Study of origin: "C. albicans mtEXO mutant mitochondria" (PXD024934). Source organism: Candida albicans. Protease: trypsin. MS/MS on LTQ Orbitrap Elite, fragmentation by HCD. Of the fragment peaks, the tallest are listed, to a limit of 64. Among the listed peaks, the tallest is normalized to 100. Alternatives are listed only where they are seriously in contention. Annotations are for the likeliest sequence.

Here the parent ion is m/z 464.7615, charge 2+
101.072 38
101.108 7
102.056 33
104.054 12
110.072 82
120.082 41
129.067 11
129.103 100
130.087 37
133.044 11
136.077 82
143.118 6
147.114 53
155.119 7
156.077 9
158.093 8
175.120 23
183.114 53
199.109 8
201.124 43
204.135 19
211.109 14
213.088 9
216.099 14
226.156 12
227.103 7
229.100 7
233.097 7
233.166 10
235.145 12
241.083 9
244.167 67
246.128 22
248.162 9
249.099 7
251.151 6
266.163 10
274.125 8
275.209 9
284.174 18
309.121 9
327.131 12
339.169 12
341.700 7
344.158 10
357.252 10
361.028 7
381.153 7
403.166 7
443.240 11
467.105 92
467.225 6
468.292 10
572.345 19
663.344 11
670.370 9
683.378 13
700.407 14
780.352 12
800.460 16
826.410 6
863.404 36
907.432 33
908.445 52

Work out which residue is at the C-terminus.
K, that is, lysine.

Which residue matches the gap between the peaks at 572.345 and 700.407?
Here the gap is 128.062, a match for glutamine (Q) with its residue mass of 128.059.

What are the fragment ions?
{"y1": 147.114, "y2": 244.167, "y3": 357.252, "y5": 572.345, "y6": 700.407, "y1-18": 129.103, "y1-17": 130.087, "y2-18": 226.156, "y4-17": 468.292, "y6-17": 683.378, "y6-18^2": 341.700, "b2-18": 211.109, "b3-18": 339.169, "a1": 102.056, "a2": 201.124, "int QSQ": 344.158, "imm Q": 101.072, "imm K": 101.108}

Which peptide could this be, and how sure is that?
EVQSQLPK
Estimated probability: 0.99

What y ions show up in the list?
y1, y2, y3, y5 and y6.

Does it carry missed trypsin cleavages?
It has none.

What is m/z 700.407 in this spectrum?
The peak at m/z 700.407 is y6: the last 6 residues (QSQLPK), charge 1+.

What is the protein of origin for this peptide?
Serine hydroxymethyltransferase, cytosolic (SHM2, O13426), residues 426 to 433.